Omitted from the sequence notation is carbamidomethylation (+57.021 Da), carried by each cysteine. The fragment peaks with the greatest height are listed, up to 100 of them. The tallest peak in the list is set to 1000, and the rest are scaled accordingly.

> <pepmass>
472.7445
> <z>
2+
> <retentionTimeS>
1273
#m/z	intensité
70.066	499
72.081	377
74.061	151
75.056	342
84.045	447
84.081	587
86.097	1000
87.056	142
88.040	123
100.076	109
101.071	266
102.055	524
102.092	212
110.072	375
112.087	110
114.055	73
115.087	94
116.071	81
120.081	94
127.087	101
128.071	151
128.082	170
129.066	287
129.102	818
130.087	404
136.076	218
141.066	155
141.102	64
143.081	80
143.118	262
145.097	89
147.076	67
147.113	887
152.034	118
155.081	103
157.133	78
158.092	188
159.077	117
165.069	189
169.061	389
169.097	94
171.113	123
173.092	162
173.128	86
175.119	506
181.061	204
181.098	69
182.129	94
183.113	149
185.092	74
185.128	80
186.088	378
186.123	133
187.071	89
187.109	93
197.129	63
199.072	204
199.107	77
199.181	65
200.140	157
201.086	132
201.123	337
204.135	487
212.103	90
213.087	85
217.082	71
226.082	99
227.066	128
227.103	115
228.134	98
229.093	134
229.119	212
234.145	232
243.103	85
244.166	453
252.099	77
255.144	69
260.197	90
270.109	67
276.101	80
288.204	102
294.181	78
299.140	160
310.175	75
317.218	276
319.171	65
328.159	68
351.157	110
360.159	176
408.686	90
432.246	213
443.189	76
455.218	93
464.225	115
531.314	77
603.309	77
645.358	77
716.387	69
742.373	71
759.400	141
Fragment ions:
ion	m/z
immonium V	72.081
immonium Q-NH3	84.045
immonium K-NH3	84.081
immonium L/I	86.097
immonium N	87.056
immonium D	88.040
immonium Q	101.071
y1-H2O	129.102
y1-NH3	130.087
y1	147.113
a2	158.092
b2-NH3	169.061
b2	186.088
y2-H2O	186.123
y2-NH3	187.109
y2	204.135
y3	317.218
internal NNV	328.159
y4	432.246
internal NNVD	443.189
y5	531.314
y6	645.358
y7-NH3	742.373
y7	759.400
Candidate peptides: {"GQNNVDLGK": "99%"}
Modifications: none
Chemical formula: C38H65N13O15
Theoretical neutral mass: 943.4723 Da
Mass error: +2.3 ppm
Share of listed intensity explained: 41%
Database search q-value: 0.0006
Precursor neutral mass: 943.474 Da
Stretches of unproven order: G1-Q2

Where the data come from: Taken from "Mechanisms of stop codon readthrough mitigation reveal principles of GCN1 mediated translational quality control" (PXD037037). Species listed for the study: Caenorhabditis elegans and Homo sapiens. Protease used: trypsin. Setup: Q Exactive HF, HCD.